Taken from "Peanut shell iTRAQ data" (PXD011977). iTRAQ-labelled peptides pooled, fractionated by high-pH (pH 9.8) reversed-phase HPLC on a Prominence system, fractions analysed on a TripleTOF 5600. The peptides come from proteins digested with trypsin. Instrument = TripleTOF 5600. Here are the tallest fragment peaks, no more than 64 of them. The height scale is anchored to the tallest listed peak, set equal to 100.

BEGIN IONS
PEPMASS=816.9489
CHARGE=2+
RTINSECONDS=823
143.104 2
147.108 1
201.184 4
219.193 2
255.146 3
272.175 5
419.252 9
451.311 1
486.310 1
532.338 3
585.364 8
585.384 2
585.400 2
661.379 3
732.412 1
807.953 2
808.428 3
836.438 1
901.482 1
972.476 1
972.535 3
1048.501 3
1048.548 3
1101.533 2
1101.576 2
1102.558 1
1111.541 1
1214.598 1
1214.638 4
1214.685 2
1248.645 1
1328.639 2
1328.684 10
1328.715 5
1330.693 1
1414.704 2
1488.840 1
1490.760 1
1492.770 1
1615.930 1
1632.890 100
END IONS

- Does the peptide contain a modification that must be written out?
  Reportable modification: yes; an iTRAQ 8-plex tag on the N-terminus.

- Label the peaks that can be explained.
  [(272.175, "y2"), (486.310, "y4"), (585.364, "y5"), (901.482, "y8"), (1101.533, "y10"), (1214.638, "y11"), (419.252, "b1"), (532.338, "b2"), (661.379, "b3"), (732.412, "b4"), (1048.501, "b7"), (1248.645, "b9"), (255.146, "y2-NH3"), (807.953, "parent-H2O²⁺"), (808.428, "parent-NH3²⁺"), (1632.890, "parent")]

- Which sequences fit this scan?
  [iTRAQ8plex]-NLEASNDVTIPR (confidence 0.99)

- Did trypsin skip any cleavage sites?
  Zero missed sites.

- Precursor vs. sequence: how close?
  The error is +2.9 ppm relative to the theoretical m/z of 816.9466.

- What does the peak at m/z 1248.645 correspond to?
  m/z 1248.645 represents b9, namely the first 9 residues (NLEASNDVT), charge 1+.